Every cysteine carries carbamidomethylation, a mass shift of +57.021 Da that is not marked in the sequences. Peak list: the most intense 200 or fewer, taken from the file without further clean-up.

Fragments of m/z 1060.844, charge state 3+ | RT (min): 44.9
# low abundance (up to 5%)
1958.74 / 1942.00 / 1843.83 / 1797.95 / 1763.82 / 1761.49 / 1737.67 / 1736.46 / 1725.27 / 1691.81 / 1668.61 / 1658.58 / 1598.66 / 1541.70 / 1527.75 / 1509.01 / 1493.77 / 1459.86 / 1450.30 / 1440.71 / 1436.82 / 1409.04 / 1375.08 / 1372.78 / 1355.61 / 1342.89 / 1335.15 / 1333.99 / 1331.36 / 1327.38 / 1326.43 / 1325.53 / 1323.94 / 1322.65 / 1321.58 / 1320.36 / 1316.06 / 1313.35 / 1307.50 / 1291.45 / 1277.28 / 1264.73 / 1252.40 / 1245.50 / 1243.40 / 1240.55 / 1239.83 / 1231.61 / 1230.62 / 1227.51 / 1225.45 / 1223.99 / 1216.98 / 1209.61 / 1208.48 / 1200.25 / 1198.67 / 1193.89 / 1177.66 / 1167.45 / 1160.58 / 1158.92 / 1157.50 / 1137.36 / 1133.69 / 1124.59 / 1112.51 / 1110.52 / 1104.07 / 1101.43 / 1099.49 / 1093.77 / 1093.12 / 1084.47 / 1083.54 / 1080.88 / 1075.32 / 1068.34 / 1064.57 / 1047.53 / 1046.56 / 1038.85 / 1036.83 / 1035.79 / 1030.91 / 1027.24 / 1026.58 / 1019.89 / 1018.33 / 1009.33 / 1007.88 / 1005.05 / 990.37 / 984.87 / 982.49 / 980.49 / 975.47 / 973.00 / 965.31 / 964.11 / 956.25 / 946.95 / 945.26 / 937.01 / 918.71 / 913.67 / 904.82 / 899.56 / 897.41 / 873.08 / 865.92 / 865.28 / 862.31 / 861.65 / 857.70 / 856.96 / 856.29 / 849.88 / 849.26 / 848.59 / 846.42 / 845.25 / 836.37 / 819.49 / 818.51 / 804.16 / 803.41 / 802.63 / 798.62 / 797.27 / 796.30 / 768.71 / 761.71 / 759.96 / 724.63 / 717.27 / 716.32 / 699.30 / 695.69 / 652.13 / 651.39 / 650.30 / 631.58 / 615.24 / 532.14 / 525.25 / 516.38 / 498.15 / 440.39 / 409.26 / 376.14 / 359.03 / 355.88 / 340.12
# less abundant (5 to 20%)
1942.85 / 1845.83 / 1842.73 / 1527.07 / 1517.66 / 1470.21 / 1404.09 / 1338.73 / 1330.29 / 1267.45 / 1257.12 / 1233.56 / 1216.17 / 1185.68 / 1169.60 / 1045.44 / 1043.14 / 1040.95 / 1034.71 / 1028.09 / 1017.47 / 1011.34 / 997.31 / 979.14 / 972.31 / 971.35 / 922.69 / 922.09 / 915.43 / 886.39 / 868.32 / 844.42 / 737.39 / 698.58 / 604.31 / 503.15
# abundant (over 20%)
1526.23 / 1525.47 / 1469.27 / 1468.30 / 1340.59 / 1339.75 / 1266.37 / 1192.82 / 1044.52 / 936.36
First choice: N[+0.9840]GETITVQAEGPDEDTAIVELEAFFKENL (0.85); else something unlisted (0.15)
Mods: deamidation on N1 | Chemical formula: C139H214N32O53 | Intensity explained: 30% | Neutral mass: 3179.510 Da | Order not shown by the fragments: N1-V7, P12-T16, A17-I18
Peak assignments:
* 503.15 = y4
* 650.30 = y5
* 716.32 = b7
* 717.27 = b7 iso1
* 797.27 = y6
* 844.42 = b8
* 845.25 = b8 iso1
* 868.32 = y7
* 915.43 = b9
* 971.35 = b19²⁺
* 997.31 = y8
* 1040.95 = y18²⁺
* 1044.52 = b10
* 1045.44 = b10 iso1
* 1101.43 = b11
* 1110.52 = y9
* 1192.82 = b23²⁺
* 1233.56 = y22²⁺
* 1266.37 = b24²⁺
* 1338.73 = y11
* 1339.75 = b25²⁺
* 1404.09 = b26²⁺
* 1468.30 = b27²⁺
* 1525.47 = b28²⁺
* 1658.58 = b16
* 1842.73 = b18
* 1843.83 = b18 iso1

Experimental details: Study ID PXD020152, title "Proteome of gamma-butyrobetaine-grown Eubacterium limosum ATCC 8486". The sample was sourced from Eubacterium limosum. Experimental condition: strain: ATCC 8486; genome: CP019962.1; material: cells; treatment: gamma-butyrobetaine as growth substrate; dose: 50 mM; medium: defined anaerobic low salt medium. The sample was digested using trypsin. Source instrument: Orbitrap Fusion. Expect fragment mass errors of up to 0.5 m/z.